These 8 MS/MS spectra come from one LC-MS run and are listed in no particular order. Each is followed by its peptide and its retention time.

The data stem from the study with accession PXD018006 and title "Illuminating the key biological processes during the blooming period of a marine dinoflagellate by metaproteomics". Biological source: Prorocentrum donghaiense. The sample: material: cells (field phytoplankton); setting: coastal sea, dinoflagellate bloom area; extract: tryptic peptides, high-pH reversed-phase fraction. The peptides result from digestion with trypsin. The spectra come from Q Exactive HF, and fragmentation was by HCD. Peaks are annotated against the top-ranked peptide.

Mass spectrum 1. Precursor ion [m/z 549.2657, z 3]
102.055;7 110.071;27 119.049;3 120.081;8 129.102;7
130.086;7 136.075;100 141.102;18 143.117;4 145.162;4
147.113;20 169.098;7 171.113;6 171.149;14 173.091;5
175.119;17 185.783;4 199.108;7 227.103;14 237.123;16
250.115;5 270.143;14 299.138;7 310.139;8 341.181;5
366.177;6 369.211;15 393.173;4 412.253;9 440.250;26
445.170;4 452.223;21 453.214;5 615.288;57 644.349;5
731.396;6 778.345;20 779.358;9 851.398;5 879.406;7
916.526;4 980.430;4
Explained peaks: 175.119 (y_1 +R) | 452.223 (y_3 +NY) | 615.288 (y_4 +Y) | 778.345 (y_5 +Y) | 879.406 (y_6 +T) | 980.430 (y_7 +T) | 169.098 (b_2 +AP) | 270.143 (b_3 +T) | 341.181 (b_4 +A) | 440.250 (b_5 +V) | 779.358 (y_13-NH3++) | 141.102 (a_2) | 412.253 (a_5) | 143.117 (AV-CO internal) | 171.113 (AV internal) | 173.091 (TA internal) | 199.108 (PT internal) | 227.103 (PE internal) | 369.211 (PTAV internal) | 102.055 (E immonium) | 136.075 (Y immonium)
Candidates, best first:
1. APTAVPETTYYNYR 99%
RT: 28.3 min

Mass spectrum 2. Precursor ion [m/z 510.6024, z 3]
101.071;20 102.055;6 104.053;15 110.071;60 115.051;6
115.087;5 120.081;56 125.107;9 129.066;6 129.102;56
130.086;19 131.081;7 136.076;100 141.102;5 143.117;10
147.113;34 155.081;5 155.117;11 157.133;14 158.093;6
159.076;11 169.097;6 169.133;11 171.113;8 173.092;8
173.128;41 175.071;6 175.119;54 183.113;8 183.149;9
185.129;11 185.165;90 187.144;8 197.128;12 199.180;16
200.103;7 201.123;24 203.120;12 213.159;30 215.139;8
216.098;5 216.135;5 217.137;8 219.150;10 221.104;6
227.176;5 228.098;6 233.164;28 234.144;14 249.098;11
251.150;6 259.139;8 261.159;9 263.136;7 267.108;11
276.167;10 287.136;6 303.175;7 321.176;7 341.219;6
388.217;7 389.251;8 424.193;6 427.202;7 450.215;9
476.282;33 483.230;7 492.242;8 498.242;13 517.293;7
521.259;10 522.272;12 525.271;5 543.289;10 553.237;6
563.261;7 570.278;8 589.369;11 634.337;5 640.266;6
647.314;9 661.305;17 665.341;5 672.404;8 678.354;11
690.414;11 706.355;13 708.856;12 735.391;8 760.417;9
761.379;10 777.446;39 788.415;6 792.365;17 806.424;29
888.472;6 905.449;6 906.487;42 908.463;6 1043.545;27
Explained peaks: 175.119 (y_1 +R) | 276.167 (y_2 +T) | 389.251 (y_3 +L) | 476.282 (y_4 +S) | 589.369 (y_5 +L) | 690.414 (y_6 +T) | 777.446 (y_7 +S) | 906.487 (y_8 +E) | 1043.545 (y_9 +H) | 522.272 (y_9++) | 665.341 (y_12++ +SAQ) | 708.856 (y_13++ +S) | 201.123 (b_2 +LS) | 158.093 (y_1-NH3) | 259.139 (y_2-NH3) | 672.404 (y_6-H2O) | 760.417 (y_7-NH3) | 888.472 (y_8-H2O) | 183.113 (b_2-H2O) | 173.128 (a_2) | 287.136 (SAQ internal) | 424.193 (SAQH internal) | 101.071 (Q immonium) | 102.055 (E immonium) | 110.071 (H immonium)
Candidates, best first:
1. LSSAQHESTLSLTR 99%
RT: 20.4 min

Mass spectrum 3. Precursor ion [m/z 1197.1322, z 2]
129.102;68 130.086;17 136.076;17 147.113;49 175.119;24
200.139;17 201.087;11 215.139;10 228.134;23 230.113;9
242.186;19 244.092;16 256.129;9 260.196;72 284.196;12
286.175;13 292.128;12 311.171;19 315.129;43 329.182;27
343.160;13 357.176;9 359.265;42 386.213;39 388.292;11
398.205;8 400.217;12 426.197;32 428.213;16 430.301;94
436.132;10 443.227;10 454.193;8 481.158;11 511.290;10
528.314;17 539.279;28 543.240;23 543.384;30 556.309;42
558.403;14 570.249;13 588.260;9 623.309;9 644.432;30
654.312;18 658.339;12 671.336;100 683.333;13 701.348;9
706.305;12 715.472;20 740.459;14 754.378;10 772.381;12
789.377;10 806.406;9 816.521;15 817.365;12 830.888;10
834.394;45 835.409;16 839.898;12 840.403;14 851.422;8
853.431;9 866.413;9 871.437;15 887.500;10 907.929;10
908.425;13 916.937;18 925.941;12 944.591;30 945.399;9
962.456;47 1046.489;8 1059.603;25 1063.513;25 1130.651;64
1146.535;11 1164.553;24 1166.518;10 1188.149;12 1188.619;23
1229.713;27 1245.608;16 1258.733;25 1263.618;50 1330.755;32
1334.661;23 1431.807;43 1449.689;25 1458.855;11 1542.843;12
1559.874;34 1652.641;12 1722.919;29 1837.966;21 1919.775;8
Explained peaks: 147.113 (y_1 +K) | 260.196 (y_2 +L) | 359.265 (y_3 +V) | 430.301 (y_4 +A) | 543.384 (y_5 +I) | 644.432 (y_6 +T) | 715.472 (y_7 +A) | 816.521 (y_8 +T) | 944.591 (y_9 +Q) | 1059.603 (y_10 +D) | 1130.651 (y_11 +A) | 1229.713 (y_12 +V) | 1330.755 (y_13 +T) | 1431.807 (y_14 +T) | 1559.874 (y_15 +Q) | 1722.919 (y_16 +Y) | 1837.966 (y_17 +D) | 200.139 (b_2 +KA) | 329.182 (b_3 +E) | 443.227 (b_4 +N) | 556.309 (b_5 +L) | 671.336 (b_6 +D) | 834.394 (b_7 +Y) | 962.456 (b_8 +Q) | 1063.513 (b_9 +T) | 1164.553 (b_10 +T) | 1263.618 (b_11 +V) | 1334.661 (b_12 +A) | 1449.689 (b_13 +D) | 789.377 (b_14++ +Q) | 839.898 (b_15++ +T) | 925.941 (b_17++ +AT) | 129.102 (y_1-H2O) | 130.086 (y_1-NH3) | 242.186 (y_2-H2O) | 1542.843 (y_15-NH3) | 311.171 (b_3-H2O) | 426.197 (b_4-NH3) | 539.279 (b_5-NH3) | 654.312 (b_6-NH3) | 817.365 (b_7-NH3) | 1046.489 (b_9-NH3) | 1146.535 (b_10-H2O) | 1245.608 (b_11-H2O) | 623.309 (b_11-H2O++) | 830.888 (b_15-H2O++) | 866.413 (b_16-H2O++) | 916.937 (b_17-H2O++) | 528.314 (a_5) | 806.406 (a_7) | 1188.619 (parent-NH3++) | 201.087 (AE internal) | 215.139 (TI internal) | 228.134 (NL internal) | 230.113 (QT internal) | 244.092 (EN internal) | 284.196 (IAV internal) | 286.175 (ATI internal) | 292.128 (YQ internal) | 315.129 (AEN internal) | 343.160 (NLD internal) | 357.176 (ENL internal) | 428.213 (AENL internal) | 136.076 (Y immonium) | 840.403 (b_15++ M+1)
Candidates, best first:
1. KAENLDYQTTVADQTATIAVLK 99%
RT: 36.7 min

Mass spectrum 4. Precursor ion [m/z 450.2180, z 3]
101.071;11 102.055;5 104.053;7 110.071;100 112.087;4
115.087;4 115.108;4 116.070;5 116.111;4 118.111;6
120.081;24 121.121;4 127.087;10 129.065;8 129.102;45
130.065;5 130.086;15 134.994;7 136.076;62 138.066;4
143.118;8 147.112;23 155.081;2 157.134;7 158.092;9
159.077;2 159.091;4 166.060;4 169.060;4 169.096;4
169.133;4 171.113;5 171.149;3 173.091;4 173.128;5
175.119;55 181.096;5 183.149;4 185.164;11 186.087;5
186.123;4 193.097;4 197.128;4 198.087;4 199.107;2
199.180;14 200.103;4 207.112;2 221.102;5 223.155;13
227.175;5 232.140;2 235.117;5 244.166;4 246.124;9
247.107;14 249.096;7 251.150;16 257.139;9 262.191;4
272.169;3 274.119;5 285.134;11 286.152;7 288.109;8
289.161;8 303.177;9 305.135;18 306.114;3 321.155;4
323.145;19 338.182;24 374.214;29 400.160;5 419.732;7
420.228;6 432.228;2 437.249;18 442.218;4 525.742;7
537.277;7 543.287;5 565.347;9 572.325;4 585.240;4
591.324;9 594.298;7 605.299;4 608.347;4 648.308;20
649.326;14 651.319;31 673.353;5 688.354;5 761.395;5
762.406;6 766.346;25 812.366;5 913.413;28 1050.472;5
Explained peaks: 175.119 (y_1 +R) | 303.177 (y_2 +Q) | 374.214 (y_3 +A) | 537.277 (y_4 +Y) | 594.298 (y_5 +G) | 651.319 (y_6 +G) | 766.346 (y_7 +D) | 913.413 (y_8 +F) | 1050.472 (y_9 +H) | 525.742 (y_9++) | 171.113 (b_2 +IG) | 812.366 (b_8) | 158.092 (y_1-NH3) | 286.152 (y_2-NH3) | 143.118 (a_2) | 186.087 (GQ internal) | 200.103 (AQ internal) | 257.139 (HF-CO internal) | 285.134 (HF internal) | 323.145 (GQH internal) | 400.160 (HFD internal) | 101.071 (Q immonium) | 110.071 (H immonium) | 112.087 (R-NH3 immonium) | 120.081 (F immonium) | 136.076 (Y immonium)
Candidates, best first:
1. IGQHFDGGYAQR 99%
RT: 18.3 min

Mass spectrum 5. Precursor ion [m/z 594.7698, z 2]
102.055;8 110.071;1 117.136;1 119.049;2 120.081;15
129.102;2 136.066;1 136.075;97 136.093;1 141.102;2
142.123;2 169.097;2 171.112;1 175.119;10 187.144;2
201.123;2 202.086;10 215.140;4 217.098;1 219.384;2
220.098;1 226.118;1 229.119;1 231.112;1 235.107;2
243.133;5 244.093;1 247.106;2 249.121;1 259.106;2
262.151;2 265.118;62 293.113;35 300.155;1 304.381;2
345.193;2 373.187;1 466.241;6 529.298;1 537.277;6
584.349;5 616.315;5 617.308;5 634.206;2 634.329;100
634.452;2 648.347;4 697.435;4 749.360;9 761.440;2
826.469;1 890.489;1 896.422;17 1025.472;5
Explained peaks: 175.119 (y_1 +R) | 262.151 (y_2 +S) | 466.241 (y_4 +GF) | 537.277 (y_5 +A) | 634.329 (y_6 +P) | 749.360 (y_7 +D) | 896.422 (y_8 +F) | 1025.472 (y_9 +E) | 293.113 (b_2 +YE) | 616.315 (y_6-H2O) | 617.308 (y_6-NH3) | 265.118 (a_2) | 141.102 (PA-CO internal) | 169.097 (PA internal) | 217.098 (FS-H2O internal) | 226.118 (PAG internal) | 235.107 (FS internal) | 373.187 (PAGF internal) | 102.055 (E immonium) | 120.081 (F immonium) | 136.075 (Y immonium)
Candidates, best first:
1. YEFDPAGFSR 99%
RT: 34.8 min

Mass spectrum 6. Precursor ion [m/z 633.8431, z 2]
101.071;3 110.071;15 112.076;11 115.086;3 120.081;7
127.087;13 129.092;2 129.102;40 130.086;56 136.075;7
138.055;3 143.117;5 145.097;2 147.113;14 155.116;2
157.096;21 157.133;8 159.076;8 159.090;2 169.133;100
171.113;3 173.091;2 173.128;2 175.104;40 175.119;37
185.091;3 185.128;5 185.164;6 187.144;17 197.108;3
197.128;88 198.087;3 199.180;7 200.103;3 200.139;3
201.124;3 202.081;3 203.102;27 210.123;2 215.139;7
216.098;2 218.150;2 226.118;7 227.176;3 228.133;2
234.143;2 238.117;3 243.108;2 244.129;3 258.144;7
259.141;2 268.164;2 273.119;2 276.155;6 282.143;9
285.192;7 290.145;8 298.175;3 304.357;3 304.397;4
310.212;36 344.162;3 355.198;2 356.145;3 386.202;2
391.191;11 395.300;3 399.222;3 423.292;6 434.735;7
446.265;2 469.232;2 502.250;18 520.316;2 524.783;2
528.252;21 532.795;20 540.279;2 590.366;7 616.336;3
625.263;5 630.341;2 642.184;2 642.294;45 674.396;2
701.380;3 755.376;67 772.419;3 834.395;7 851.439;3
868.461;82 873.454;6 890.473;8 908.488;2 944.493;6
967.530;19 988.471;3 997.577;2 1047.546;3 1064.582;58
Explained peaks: 175.119 (y_1 +R) | 290.145 (y_2 +D) | 391.191 (y_3 +T) | 528.252 (y_4 +H) | 642.294 (y_5 +N) | 755.376 (y_6 +L) | 868.461 (y_7 +L) | 434.735 (y_7++) | 967.530 (y_8 +V) | 1064.582 (y_9 +P) | 532.795 (y_9++) | 203.102 (b_2 +TT) | 399.222 (b_4 +PV) | 273.119 (y_2-NH3) | 625.263 (y_5-NH3) | 851.439 (y_7-NH3) | 1047.546 (y_9-NH3) | 185.091 (b_2-H2O) | 282.143 (b_3-H2O) | 298.175 (TPV internal) | 310.212 (PVL internal) | 674.396 (PVLLNH internal) | 110.071 (H immonium)
Candidates, best first:
1. TTPVLLNHTDR 99%
RT: 20.1 min

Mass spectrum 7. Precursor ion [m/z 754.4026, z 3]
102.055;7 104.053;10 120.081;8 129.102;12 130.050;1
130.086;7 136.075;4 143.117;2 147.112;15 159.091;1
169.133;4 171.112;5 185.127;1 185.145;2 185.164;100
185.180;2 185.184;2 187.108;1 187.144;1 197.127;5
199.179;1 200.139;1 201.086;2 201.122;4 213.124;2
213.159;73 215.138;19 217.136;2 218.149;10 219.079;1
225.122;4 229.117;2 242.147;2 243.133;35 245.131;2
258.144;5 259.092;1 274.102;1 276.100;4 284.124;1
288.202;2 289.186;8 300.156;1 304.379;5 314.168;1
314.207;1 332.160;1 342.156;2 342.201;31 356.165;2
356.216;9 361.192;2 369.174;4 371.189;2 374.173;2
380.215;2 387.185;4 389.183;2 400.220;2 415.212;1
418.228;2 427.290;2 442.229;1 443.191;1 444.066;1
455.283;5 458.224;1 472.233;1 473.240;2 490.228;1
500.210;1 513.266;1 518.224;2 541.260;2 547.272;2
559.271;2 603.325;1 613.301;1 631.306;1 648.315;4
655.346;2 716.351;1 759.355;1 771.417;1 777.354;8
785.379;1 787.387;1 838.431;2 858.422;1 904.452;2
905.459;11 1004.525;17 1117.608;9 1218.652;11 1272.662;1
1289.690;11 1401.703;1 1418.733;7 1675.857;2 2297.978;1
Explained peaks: 147.112 (y_1 +K) | 218.149 (y_2 +A) | 289.186 (y_3 +A) | 418.228 (y_4 +E) | 547.272 (y_5 +E) | 648.315 (y_6 +T) | 777.354 (y_7 +E) | 389.183 (y_7++) | 905.459 (y_8 +K) | 1004.525 (y_9 +V) | 1117.608 (y_10 +I) | 1218.652 (y_11 +T) | 1289.690 (y_12 +A) | 1418.733 (y_13 +E) | 1675.857 (y_16 +SGL) | 838.431 (y_16++) | 213.159 (b_2 +VL) | 342.201 (b_3 +E) | 455.283 (b_4 +L) | 129.102 (y_1-H2O) | 130.086 (y_1-NH3) | 200.139 (y_2-H2O) | 201.122 (y_2-NH3) | 400.220 (y_4-H2O) | 759.355 (y_7-H2O) | 1272.662 (y_12-NH3) | 1401.703 (y_13-NH3) | 655.346 (b_6-H2O) | 185.164 (a_2) | 314.207 (a_3) | 427.290 (a_4) | 143.117 (GL-CO internal) | 171.112 (GL internal) | 187.144 (TI-CO internal) | 197.127 (TI-H2O internal) | 201.086 (EA internal) | 215.138 (TI internal) | 217.136 (LM-CO internal) | 219.079 (MS internal) | 225.122 (LE-H2O internal) | 243.133 (LE internal) | 245.131 (LM internal) | 258.144 (KE internal) | 259.092 (EE internal) | 276.100 (MSG internal) | 300.156 (GLE internal) | 314.168 (LEA internal) | 332.160 (LMS internal) | 356.165 (ELM-H2O internal) | 356.216 (LEL internal) | 371.189 (GLEA internal) | 374.173 (ELM internal) | 387.185 (SGLE internal) | 102.055 (E immonium) | 104.053 (M immonium)
Candidates, best first:
1. VLELMSGLEATIVKETEEAAK 99%
RT: 54.6 min

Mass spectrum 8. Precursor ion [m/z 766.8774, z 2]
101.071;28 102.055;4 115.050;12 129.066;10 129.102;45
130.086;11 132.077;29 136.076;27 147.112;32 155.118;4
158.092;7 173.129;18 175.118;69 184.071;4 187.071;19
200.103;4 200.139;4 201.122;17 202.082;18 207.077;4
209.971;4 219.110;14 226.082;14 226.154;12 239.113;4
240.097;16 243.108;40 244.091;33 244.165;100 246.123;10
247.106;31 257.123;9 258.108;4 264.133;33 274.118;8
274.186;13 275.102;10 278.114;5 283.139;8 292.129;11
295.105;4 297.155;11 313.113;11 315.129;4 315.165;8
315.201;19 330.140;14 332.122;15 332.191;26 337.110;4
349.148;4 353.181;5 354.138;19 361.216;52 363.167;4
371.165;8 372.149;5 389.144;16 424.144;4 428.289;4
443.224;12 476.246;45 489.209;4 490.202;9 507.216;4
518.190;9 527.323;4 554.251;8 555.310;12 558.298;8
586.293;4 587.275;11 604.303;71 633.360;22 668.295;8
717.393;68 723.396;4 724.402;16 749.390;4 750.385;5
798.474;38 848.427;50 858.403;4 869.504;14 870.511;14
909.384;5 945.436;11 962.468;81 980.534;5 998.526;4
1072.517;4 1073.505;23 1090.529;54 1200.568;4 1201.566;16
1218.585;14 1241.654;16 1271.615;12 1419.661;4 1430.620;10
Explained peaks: 175.118 (y_1 +R) | 274.186 (y_2 +V) | 361.216 (y_3 +S) | 476.246 (y_4 +D) | 604.303 (y_5 +Q) | 717.393 (y_6 +L) | 848.427 (y_7 +M) | 962.468 (y_8 +N) | 1090.529 (y_9 +Q) | 1218.585 (y_10 +Q) | 1419.661 (y_12 +SN) | 201.122 (b_2 +LS) | 315.165 (b_3 +N) | 443.224 (b_4 +Q) | 158.092 (y_1-NH3) | 586.293 (y_5-H2O) | 587.275 (y_5-NH3) | 945.436 (y_8-NH3) | 1072.517 (y_9-H2O) | 1073.505 (y_9-NH3) | 1200.568 (y_10-H2O) | 1201.566 (y_10-NH3) | 297.155 (b_3-H2O) | 554.251 (b_5-NH3) | 668.295 (b_6-NH3) | 173.129 (a_2) | 184.071 (SN-H2O internal) | 202.082 (SN internal) | 243.108 (NQ internal) | 244.091 (QD internal) | 257.123 (QQ internal) | 330.140 (SNQ internal) | 371.165 (NQQ internal) | 101.071 (Q immonium)
Candidates, best first:
1. LSNQQNMLQDSVR 99%
Looks chimeric with: QYGGEQAPSSVLAPK [z=2] - 147.112 (y_1) | 244.165 (y_2) | 292.129 (b_2) | 315.201 (y_3) | 349.148 (b_3) | 428.289 (y_4) | 798.474 (y_8) | 869.504 (y_9)
RT: 24.1 min